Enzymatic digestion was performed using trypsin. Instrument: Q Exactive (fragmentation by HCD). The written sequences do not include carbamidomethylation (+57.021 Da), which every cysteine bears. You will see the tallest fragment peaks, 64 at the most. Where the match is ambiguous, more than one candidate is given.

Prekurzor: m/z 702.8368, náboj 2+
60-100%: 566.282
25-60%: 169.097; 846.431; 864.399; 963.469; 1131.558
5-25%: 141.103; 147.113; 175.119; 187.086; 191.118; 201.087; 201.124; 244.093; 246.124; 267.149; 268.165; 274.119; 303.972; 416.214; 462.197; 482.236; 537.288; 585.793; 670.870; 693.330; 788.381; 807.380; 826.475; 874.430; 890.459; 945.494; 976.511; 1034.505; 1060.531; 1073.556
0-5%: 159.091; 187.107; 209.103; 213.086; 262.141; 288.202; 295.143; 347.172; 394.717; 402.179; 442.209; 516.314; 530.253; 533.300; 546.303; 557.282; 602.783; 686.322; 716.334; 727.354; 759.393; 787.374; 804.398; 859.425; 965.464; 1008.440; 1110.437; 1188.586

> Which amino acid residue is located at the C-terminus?
That is arginine (R).

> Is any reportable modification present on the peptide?
No, nothing to report.

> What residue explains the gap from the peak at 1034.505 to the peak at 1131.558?
The step is 97.053; proline (P) has residue mass 97.053 and matches it.

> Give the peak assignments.
141.103 is int PA-28, 159.091 is imm(W), 169.097 is int PA, 175.119 is y(1), 246.124 is a(2), 268.165 is int PAV, 274.119 is b(2), 288.202 is y(2), 347.172 is y(6)^2, 442.209 is b(4), 482.236 is y(9)^2, 533.300 is y(5), 557.282 is y(11)-18^2, 566.282 is y(11)^2, 693.330 is y(6), 807.380 is y(7), 864.399 is y(8), 963.469 is y(9), 1034.505 is y(10), 1131.558 is y(11)

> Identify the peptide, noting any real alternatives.
1. SWPAVGNCSSAIR (secure)

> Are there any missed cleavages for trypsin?
Zero missed sites.

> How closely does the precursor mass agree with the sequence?
m/z calculated: 702.8381. Resulting error: -1.8 ppm.